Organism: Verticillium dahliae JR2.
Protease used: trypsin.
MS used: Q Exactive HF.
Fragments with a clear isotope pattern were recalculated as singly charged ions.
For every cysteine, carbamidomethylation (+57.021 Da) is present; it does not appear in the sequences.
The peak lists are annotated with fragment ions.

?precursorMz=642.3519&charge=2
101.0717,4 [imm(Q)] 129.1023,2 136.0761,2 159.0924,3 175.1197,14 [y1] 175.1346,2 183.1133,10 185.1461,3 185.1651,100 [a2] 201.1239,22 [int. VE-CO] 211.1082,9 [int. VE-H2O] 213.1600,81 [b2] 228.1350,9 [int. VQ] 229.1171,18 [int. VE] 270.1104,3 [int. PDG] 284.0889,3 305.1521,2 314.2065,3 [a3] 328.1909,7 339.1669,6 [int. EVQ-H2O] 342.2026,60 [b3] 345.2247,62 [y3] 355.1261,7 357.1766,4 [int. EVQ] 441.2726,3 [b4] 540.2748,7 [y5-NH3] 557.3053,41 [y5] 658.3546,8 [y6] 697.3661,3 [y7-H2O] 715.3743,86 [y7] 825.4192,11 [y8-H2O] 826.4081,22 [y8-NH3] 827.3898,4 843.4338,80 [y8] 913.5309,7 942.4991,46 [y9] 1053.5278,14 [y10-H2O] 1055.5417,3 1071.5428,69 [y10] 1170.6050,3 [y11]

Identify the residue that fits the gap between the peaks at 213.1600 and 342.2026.
For a gap of 129.0426, the match is glutamate (E), with residue mass 129.0426.

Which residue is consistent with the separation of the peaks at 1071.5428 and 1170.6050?
Here the gap is 99.0622, a match for valine (V) with its residue mass of 99.0684.

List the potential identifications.
IVEVQGTPDGIR, high